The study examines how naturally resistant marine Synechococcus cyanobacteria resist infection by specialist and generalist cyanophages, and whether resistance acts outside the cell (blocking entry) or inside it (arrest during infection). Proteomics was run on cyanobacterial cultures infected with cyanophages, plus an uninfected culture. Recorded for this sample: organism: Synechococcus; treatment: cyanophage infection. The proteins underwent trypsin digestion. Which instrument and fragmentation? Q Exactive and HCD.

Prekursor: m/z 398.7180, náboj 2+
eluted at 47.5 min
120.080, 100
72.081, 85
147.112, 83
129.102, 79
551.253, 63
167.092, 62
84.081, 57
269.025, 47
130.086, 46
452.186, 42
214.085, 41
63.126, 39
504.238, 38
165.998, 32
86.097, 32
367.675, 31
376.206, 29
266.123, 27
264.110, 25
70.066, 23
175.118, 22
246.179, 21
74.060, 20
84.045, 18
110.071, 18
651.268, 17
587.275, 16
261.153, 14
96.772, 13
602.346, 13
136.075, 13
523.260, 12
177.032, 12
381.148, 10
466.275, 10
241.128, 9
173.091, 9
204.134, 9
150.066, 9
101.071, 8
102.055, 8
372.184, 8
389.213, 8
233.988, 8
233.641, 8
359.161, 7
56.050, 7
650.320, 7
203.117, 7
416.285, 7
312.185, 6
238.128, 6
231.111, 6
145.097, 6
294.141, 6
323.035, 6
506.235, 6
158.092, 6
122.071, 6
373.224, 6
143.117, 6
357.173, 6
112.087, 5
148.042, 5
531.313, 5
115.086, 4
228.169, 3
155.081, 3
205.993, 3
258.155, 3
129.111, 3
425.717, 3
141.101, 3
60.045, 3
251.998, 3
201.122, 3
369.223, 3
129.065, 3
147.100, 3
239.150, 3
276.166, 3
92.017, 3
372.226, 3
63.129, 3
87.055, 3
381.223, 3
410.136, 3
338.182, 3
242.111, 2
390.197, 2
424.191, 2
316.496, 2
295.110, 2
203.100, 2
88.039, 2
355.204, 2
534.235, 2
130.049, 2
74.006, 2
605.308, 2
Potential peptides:
1. (+57.02)-HADAVVK, 55%
2. H(+57.02)ADAVVK, 35%
The fragments leave the site open.
Marked peaks (best match):
72.081 → imm. V
147.112 → y1
129.102 → y1-H2O
551.253 → b5
167.092 → a1
84.081 → imm. K-NH3
130.086 → y1-NH3
452.186 → b4
266.123 → b2
246.179 → y2
110.071 → imm. H
602.346 → y6
523.260 → a5
381.148 → b3
650.320 → b6
416.285 → y4
238.128 → a2
357.173 → ADAV internal
531.313 → y5
228.169 → y2-H2O
424.191 → a4
88.039 → imm. D